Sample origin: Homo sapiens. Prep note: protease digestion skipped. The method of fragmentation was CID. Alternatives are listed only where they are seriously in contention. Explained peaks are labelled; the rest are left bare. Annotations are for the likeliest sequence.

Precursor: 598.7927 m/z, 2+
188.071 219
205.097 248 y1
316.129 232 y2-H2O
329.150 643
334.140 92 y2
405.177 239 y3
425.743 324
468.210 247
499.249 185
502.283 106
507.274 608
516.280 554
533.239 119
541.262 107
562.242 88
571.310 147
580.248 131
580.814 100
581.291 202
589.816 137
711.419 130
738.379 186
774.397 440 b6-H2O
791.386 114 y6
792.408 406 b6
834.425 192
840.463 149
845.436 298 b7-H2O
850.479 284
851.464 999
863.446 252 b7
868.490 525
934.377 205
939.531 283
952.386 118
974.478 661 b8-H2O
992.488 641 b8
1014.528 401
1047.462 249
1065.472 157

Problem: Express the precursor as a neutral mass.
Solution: The neutral mass is 1195.571 Da, from (m/z − 1.00728) × 2.

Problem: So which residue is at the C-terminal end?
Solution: Tryptophan [W].

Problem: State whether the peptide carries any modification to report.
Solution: No reportable modification.

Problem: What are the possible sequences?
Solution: EYIRMVAEW, almost certain, 99%
Likely co-fragmented peptide: QEVERILYF, 2+, precursor 598.82. Ions: 329.15 y2, 711.42 y5, 840.46 y6, 868.49 b7, 939.53 y7